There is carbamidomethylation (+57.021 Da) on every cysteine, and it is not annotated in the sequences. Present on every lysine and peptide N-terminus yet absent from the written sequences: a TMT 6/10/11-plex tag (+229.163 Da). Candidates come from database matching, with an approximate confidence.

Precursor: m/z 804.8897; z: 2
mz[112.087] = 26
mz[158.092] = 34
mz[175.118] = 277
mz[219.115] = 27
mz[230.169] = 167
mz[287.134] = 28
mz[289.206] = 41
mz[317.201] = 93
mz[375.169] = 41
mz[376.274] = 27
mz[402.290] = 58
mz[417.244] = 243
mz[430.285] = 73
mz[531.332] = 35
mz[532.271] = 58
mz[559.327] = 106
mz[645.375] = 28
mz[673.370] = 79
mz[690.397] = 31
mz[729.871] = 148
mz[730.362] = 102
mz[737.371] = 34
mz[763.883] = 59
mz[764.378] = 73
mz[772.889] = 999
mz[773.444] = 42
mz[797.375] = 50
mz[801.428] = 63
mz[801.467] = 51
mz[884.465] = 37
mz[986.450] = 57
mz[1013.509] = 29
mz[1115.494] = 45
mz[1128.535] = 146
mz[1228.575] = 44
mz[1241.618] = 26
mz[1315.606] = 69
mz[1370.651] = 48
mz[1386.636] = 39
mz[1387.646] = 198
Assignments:
* 175.118 = y1 +R
* 417.244 = y3 +LE
* 532.271 = y4 +D
* 317.201 = b1 +S
* 430.285 = b2 +L
* 559.327 = b3 +E
* 673.370 = b4 +N
* 801.428 = b5 +Q
* 158.092 = y1-NH3
* 287.134 = y2-NH3
* 986.450 = y8-CH4SO
* 1115.494 = y9-CH4SO
* 1228.575 = y10-CH4SO
* 884.465 = b6-CH4SO
* 1013.509 = b7-CH4SO
* 1128.535 = b8-CH4SO
* 1241.618 = b9-CH4SO
* 1370.651 = b10-CH4SO
* 289.206 = a1
* 402.290 = a2
* 531.332 = a3
* 645.375 = a4
* 772.889 = precursor-CH4SO 2+
* 112.087 = imm. R-NH3
* 230.169 = tag ion
Top hit: SLENQM[Oxidation]EDLER (0.99)
Modified residues: oxidation on M6
Elemental formula: C62[13C]4H110N17[15N]O26S
Theoretical neutral mass: 1607.7664 Da
Error: -1.0 ppm
Neutral mass: 1607.765 Da
Order taken from the database: M6-E7, L9-E10

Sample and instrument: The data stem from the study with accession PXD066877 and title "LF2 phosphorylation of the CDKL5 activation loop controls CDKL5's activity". Sample origin: Chlamydomonas reinhardtii. Conditions of this sample: method: TMT 6-plex, Q Exactive Plus. The proteins had been digested by trypsin. Fragmentation by HCD.